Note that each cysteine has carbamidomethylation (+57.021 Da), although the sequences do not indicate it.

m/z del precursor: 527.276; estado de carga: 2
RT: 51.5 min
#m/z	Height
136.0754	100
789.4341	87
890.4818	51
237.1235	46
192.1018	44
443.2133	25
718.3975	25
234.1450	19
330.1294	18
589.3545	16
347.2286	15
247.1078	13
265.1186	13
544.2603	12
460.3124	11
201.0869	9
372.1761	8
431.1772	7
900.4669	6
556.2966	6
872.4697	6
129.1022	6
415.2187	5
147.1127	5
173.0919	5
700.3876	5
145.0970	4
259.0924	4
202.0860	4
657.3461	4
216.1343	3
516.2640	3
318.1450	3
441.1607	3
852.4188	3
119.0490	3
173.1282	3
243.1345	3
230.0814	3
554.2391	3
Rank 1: YTAEELISK (very strong)
PTMs: none; Elemental formula: C47H76N10O17; Theoretical neutral mass: 1052.5390 Da; Intensity explained: 83%; Bond coverage: 8 of 8; Observed mass: 1052.537 Da
Fragment assignments: y1-H2O+ = 129.1022, imm(Y) = 136.0754, internal TA-CO = 145.0970, y1+ = 147.1127, internal TA = 173.0919, internal AE = 201.0869, y2-H2O+ = 216.1343, y2+ = 234.1450, a2+ = 237.1235, internal EL = 243.1345, b2-H2O+ = 247.1078, internal EE = 259.0924, b2+ = 265.1186, b3-H2O+ = 318.1450, internal AEE = 330.1294, y3+ = 347.2286, internal EEL = 372.1761, internal TAEE = 431.1772, internal AEEL = 443.2133, y4+ = 460.3124, y5+ = 589.3545, y6-H2O+ = 700.3876, y6+ = 718.3975, y7+ = 789.4341, y8-H2O+ = 872.4697, y8+ = 890.4818

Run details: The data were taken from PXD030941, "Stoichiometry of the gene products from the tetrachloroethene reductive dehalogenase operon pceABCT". Enzyme: trypsin. Instrument: Orbitrap Exploris 480.